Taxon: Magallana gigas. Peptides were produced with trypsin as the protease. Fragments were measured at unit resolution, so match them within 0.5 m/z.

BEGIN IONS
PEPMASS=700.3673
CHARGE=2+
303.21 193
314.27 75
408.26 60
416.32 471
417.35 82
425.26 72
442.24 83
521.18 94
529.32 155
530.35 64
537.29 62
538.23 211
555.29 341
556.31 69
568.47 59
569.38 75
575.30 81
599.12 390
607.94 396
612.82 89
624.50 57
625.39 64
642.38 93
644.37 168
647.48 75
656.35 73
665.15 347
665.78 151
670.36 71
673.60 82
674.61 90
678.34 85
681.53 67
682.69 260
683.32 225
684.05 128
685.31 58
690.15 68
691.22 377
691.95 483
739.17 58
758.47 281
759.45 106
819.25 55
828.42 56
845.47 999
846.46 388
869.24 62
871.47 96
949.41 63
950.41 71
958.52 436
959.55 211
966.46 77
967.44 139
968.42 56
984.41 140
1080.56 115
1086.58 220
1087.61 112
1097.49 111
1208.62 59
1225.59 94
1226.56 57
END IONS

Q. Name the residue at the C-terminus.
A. The residue is arginine (R).

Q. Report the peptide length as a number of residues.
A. 12 residues in total.

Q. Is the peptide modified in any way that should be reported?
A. No, none to report.

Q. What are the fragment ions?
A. 303.21 [y2 +QR] | 416.32 [y3 +L] | 529.32 [y4 +I] | 644.37 [y5 +D] | 758.47 [y6 +N] | 845.47 [y7 +S] | 958.52 [y8 +L] | 1086.58 [y9 +Q] | 607.94 [y10(2+) +Q] | 665.15 [y11(2+) +N] | 314.27 [b3 +ANQ] | 442.24 [b4 +Q] | 555.29 [b5 +L] | 642.38 [b6 +S] | 871.47 [b8 +ND] | 984.41 [b9 +I] | 1097.49 [b10 +L] | 1225.59 [b11 +Q] | 828.42 [y7-17] | 425.26 [b4-17] | 537.29 [b5-18] | 538.23 [b5-17] | 625.39 [b6-17] | 966.46 [b9-18] | 967.44 [b9-17] | 1080.56 [b10-17] | 1208.62 [b11-17] | 691.22 [precursor-18(2+)] | 417.35 [y3 iso1] | 530.35 [y4 iso1] | 556.31 [b5 iso1] | 759.45 [y6 iso1] | 846.46 [y7 iso1] | 959.55 [y8 iso1] | 968.42 [b9-17 iso1] | 1087.61 [y9 iso1] | 1226.56 [b11 iso1]

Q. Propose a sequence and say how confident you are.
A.
1. ANQQLSNDILQR | 0.99

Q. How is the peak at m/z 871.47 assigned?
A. m/z 871.47: b8, the first 8 residues (ANQQLSND), charge 1+.